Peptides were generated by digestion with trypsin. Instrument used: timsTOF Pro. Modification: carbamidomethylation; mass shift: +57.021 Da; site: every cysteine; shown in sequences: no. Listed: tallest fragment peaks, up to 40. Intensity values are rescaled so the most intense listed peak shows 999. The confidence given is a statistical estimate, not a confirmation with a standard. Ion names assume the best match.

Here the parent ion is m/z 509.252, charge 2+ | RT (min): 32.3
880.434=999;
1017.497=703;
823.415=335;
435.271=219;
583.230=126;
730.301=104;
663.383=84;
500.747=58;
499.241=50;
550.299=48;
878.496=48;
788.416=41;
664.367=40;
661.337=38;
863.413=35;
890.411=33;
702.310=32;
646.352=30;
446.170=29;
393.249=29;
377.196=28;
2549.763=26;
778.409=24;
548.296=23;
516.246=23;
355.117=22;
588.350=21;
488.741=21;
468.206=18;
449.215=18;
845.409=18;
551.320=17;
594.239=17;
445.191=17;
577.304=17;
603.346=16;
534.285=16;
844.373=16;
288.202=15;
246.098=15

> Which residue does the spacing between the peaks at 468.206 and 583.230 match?
The match is aspartate (D): gap 115.024, residue mass 115.027.

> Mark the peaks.
288.202 y2; 355.117 b3; 435.271 y3; 446.170 GCLD internal; 468.206 b4; 550.299 y4; 583.230 b5; 646.352 y5-NH3; 663.383 y5; 730.301 b6; 823.415 y6; 863.413 y7-NH3; 880.434 y7; 1017.497 prec

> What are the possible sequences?
HGCLDFIR, near certain

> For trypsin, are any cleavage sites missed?
No site was missed.